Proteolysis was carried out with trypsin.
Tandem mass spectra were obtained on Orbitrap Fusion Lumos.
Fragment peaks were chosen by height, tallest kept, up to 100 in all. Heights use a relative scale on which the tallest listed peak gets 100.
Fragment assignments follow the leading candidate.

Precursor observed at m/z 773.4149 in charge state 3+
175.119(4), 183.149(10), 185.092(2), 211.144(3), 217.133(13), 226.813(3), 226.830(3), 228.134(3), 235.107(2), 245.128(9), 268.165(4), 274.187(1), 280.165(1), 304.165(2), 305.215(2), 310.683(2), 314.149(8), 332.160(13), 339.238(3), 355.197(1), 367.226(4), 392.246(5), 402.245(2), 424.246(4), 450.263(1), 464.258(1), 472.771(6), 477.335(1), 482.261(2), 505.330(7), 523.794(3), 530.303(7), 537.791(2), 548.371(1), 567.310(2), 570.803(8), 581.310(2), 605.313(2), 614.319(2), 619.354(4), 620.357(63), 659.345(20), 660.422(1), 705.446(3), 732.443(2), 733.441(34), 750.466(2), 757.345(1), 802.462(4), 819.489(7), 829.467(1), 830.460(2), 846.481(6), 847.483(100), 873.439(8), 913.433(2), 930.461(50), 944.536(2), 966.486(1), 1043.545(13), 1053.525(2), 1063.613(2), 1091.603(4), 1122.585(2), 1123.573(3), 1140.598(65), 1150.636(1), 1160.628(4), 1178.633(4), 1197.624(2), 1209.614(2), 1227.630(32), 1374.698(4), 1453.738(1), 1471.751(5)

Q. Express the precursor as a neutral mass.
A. 2317.223 Da, which is the difference m/z − 1.00728 multiplied by 3.

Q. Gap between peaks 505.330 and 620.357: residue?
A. gap=115.027; residue=aspartate (D); residue mass=115.027

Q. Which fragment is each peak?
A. 175.12 -> y1 +R | 274.19 -> y2 +V | 402.25 -> y3 +Q | 530.30 -> y4 +Q | 659.35 -> y5 +E | 873.44 -> y7 +VD | 930.46 -> y8 +G | 1043.55 -> y9 +I | 1140.60 -> y10 +P | 570.80 -> y10^2 | 1227.63 -> y11 +S | 614.32 -> y11^2 | 1374.70 -> y12 +F | 1471.75 -> y13 +P | 392.25 -> b1 +[+304.2071]-S | 505.33 -> b2 +L | 620.36 -> b3 +D | 733.44 -> b4 +I | 847.48 -> b5 +N | 944.54 -> b6 +P | 1091.60 -> b7 +F | 1178.63 -> b8 +S | 757.35 -> y6-NH3 | 913.43 -> y8-NH3 | 1122.59 -> y10-H2O | 1123.57 -> y10-NH3 | 1209.61 -> y11-H2O | 605.31 -> y11-H2O^2 | 1453.74 -> y13-H2O | 829.47 -> b5-H2O | 830.46 -> b5-NH3 | 1160.63 -> b8-H2O | 477.34 -> a2 | 705.45 -> a4 | 819.49 -> a5 | 1063.61 -> a7 | 1150.64 -> a8 | 183.15 -> int. PI-CO | 185.09 -> int. SP | 211.14 -> int. PI | 217.13 -> int. PF-CO | 228.13 -> int. IN | 235.11 -> int. FS | 245.13 -> int. PF | 268.17 -> int. PIG | 314.15 -> int. PFS-H2O | 332.16 -> int. PFS | 355.20 -> int. SPIG | 482.26 -> int. PIGVD | 305.22 -> tag ion

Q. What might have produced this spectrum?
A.
* [+304.2071]-SLDINPFSPIGVDEQQVR (99%)

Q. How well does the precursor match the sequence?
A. Calculation gives m/z 773.4152, hence an error of -0.4 ppm.

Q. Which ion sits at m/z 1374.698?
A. Ion y12 is the peak at m/z 1374.698: the last 12 residues (FSPIGVDEQQVR), charge 1+.

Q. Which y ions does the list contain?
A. y1, y2, y3, y4, y5, y7, y8, y9, y10, y11, y12 and y13.